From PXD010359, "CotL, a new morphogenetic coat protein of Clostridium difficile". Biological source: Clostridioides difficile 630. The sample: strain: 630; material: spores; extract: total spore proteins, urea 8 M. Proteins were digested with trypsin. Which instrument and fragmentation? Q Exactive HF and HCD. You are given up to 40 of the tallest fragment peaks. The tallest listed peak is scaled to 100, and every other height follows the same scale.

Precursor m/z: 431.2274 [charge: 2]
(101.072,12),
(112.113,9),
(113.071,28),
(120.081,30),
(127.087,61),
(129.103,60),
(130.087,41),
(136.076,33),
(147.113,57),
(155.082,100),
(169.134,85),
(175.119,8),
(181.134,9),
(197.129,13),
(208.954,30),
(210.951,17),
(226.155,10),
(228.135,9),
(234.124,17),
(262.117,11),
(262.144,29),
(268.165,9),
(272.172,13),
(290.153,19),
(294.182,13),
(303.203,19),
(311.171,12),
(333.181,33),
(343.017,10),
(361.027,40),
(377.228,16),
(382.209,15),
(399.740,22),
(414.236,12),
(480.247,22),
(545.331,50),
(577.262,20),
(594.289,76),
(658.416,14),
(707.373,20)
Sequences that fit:
1. (+26)-AGINFADK (0.90)
Modifications: an acetaldehyde adduct on the N-terminus
Mass error: +1.2 ppm
Matched intensity: 53%
Cleavages seen: 5 of 7
From protein: Glycogen synthase (glgA, Q18A79)
Protein positions: 207-214
Order not shown by the fragments: A1-G2, A6-D7
What each peak is:
120.081 → imm F
127.087 → a(2)
129.103 → y(1)-H2O
130.087 → y(1)-NH3
147.113 → y(1)
155.082 → b(2)
228.135 → internal IN
234.124 → internal NF-CO
262.117 → internal NF
268.165 → b(3)
333.181 → y(3)
382.209 → b(4)
480.247 → y(4)
577.262 → y(5)-NH3
594.289 → y(5)
707.373 → y(6)